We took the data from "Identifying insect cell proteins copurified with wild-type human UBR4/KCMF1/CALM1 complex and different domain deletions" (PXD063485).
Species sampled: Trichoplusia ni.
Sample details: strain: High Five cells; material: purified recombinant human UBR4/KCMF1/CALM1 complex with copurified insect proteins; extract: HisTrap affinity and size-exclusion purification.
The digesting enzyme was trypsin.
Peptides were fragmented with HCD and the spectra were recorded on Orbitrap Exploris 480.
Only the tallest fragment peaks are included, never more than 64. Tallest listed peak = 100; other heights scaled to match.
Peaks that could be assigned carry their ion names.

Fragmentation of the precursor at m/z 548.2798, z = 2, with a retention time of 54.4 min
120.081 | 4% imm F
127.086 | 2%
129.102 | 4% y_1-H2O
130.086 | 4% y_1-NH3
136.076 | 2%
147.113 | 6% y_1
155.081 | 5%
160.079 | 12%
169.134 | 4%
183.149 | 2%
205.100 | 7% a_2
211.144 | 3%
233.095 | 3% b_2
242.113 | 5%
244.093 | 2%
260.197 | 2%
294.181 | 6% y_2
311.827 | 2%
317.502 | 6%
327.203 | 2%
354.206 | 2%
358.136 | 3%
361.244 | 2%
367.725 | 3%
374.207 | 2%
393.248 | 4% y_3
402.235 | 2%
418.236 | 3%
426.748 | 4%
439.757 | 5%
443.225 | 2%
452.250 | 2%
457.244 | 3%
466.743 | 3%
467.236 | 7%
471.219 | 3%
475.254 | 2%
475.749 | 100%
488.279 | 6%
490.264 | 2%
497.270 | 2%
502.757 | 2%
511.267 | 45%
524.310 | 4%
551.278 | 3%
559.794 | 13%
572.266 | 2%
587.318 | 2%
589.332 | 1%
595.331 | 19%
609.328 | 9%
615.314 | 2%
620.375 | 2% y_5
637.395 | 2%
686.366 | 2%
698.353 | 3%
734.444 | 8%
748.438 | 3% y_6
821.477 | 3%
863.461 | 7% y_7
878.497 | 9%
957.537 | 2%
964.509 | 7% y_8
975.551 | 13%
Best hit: MTDQNIVFK - 90%
Formula: C48H78N12O15S
Error: +1.8 ppm
Explained intensity: 14%
Cleavages seen: 7 of 8
From protein: FACT complex subunit SSRP1 (LOC113501845, A0A7E5WEV0)
Taxon: Trichoplusia ni